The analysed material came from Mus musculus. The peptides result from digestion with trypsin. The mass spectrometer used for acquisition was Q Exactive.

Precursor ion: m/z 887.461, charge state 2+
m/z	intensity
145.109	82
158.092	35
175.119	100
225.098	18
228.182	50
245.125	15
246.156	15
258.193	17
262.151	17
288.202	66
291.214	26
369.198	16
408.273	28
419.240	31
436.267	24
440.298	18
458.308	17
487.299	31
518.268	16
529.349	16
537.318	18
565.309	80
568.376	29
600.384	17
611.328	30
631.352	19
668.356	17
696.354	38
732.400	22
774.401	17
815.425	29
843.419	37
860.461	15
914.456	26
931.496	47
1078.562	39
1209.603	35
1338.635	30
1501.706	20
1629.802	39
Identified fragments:
145.109: cleaved tag
158.092: y1-NH3
175.119: y1
245.125: y2-NH3
262.151: y2
408.273: a2
419.240: b2-NH3
436.267: b2
518.268: y4
537.318: a3
565.309: b3
631.352: y5
668.356: a4
696.354: b4
732.400: y6
815.425: a5
843.419: b5
860.461: y7
914.456: b6
931.496: y8
1078.562: y9
1209.603: y10
1338.635: y11
1501.706: y12
Top candidate: K(+144.10)YEMFAQTLQQSR 98%
Modified residues: an iTRAQ 4-plex tag on K1
Molecular formula: C75[13C]3H124N21[15N]O23S
Calculated monoisotopic mass: 1772.9001 Da
Share of listed intensity explained: 66%
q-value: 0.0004